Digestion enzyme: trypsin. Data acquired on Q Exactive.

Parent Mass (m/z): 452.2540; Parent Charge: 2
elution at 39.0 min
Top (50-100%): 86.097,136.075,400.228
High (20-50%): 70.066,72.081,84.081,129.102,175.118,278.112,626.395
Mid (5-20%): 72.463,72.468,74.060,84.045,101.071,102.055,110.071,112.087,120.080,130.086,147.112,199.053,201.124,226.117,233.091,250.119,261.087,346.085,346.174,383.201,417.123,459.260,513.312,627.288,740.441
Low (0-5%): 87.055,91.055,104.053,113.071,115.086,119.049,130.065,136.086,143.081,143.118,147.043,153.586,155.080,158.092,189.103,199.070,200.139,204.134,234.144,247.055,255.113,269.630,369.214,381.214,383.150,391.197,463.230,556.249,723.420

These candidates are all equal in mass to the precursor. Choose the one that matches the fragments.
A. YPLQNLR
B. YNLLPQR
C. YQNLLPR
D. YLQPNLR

B.

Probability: 0.99
Fragment matches: 70.066 -> immonium P, 84.045 -> immonium Q-NH3, 86.097 -> immonium L/I, 87.055 -> immonium N, 101.071 -> immonium Q, 112.087 -> immonium R-NH3, 136.075 -> immonium Y, 158.092 -> y1-NH3, 175.118 -> y1, 226.117 -> int(PQ), 250.119 -> a2, 261.087 -> b2-NH3, 278.112 -> b2, 383.201 -> y3-NH3, 391.197 -> b3, 400.228 -> y3, 513.312 -> y4, 626.395 -> y5, 740.441 -> y6